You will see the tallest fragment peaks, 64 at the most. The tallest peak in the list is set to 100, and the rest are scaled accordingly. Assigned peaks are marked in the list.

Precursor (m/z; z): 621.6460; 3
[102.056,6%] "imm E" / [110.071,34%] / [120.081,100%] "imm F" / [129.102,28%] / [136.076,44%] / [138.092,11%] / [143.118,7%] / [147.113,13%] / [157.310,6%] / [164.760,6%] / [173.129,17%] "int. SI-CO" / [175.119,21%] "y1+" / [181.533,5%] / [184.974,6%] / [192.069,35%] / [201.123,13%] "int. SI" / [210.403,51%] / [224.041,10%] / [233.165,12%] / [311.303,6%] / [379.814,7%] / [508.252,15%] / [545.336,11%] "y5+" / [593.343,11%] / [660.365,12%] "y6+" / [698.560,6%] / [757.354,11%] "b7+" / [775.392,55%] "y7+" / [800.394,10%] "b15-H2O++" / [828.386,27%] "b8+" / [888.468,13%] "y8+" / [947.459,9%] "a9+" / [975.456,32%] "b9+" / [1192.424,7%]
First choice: ARLDDEGAFIDDSIVAR
Match confidence: 0.90
Other possibilities: nothing close
PTMs: none
Molecular formula: C79H127N23O29
Calculated monoisotopic mass: 1861.9170 Da
Intensity explained: 51%
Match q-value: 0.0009
Taxon: Bacillus subtilis
Observed mass: 1861.916 Da

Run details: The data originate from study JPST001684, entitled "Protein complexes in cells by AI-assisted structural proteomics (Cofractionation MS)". Sample: Bacillus subtilis subsp. subtilis str. 168. Recorded for this sample: strain: 168. Digestion protease: trypsin. Measured on Q Exactive.